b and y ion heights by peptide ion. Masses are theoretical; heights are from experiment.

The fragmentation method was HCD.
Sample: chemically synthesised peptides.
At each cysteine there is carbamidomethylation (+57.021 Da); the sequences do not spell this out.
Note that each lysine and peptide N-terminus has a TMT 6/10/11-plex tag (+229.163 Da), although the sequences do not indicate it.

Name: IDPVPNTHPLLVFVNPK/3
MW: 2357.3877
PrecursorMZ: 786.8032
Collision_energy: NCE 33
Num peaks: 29
343.254 7 b1
376.276 16 y1
458.281 50 b2
473.328 100 y2
552.306 42 b8++
555.334 3 b3
587.371 48 y3
600.832 10 b9++
628.402 9 y9++
654.402 54 b4
657.374 53 b10++
686.440 32 y4
696.932 4 y10++
713.916 64 b11++
763.451 48 b12++
833.508 52 y5
836.985 21 b13++
853.004 10 y13++
865.498 11 b6
886.519 11 b14++
932.577 30 y6
943.541 10 b15++
951.064 10 y15++
966.546 32 b7
1008.578 2 y16++
1045.661 15 y7
1103.605 24 b8
1158.745 6 y8
1255.798 32 y9

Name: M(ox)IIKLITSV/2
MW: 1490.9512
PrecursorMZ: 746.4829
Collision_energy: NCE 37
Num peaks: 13
205.118 18 y2
306.166 18 y3
377.206 52 b1
480.819 46 b4++
490.290 22 b2
537.362 100 b5++
593.904 100 b6++
603.374 25 b3
644.427 77 b7++
687.943 28 b8++
889.592 60 y6
1002.676 54 y7
1115.760 37 y8

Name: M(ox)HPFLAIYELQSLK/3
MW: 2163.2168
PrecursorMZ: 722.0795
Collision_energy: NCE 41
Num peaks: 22
257.636 6 b2++
306.162 11 b3++
376.276 78 y1
377.206 13 b1
379.696 92 b4++
436.239 92 b5++
471.757 100 b6++
489.360 39 y2
514.265 76 b2
528.299 9 b7++
576.392 65 y3
609.831 1 b8++
704.450 30 y4
758.386 9 b4
817.534 16 y5
871.470 8 b5
942.507 16 b6
946.577 8 y6
1055.591 4 b7
1109.640 6 y7
1218.654 1 b8
1222.724 1 y8

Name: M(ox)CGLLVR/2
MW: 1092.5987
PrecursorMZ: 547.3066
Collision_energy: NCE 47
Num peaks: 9
175.119 100 y1
274.187 7 y2
377.206 2 b1
387.271 5 y3
500.355 3 y4
557.377 27 y5
594.258 5 b3
707.342 5 b4
717.408 11 y6

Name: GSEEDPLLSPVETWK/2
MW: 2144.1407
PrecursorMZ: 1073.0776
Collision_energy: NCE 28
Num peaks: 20
287.192 2 b1
374.224 2 b2
376.276 15 y1
503.266 5 b3
562.355 6 y2
632.309 8 b4
663.403 12 y3
747.336 100 b5
792.445 5 y4
957.473 8 b7
988.567 24 y6
1070.557 18 b8
1075.599 24 y7
1157.589 13 b9
1188.683 5 y8
1353.710 3 b11
1398.819 51 y10
1482.753 3 b12
1513.846 4 y11
1583.800 2 b13

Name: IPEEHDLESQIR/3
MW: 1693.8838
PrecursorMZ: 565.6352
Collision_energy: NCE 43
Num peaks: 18
175.119 29 y1
288.203 5 y2
343.254 100 b1
416.262 4 y3
418.229 17 b5++
440.307 4 b2
475.743 35 b6++
499.257 5 y8++
503.294 31 y4
532.285 3 b7++
569.350 37 b3
596.806 3 b8++
632.336 23 y5
698.392 43 b4
745.420 31 y6
860.447 32 y7
997.506 4 y8
1126.549 1 y9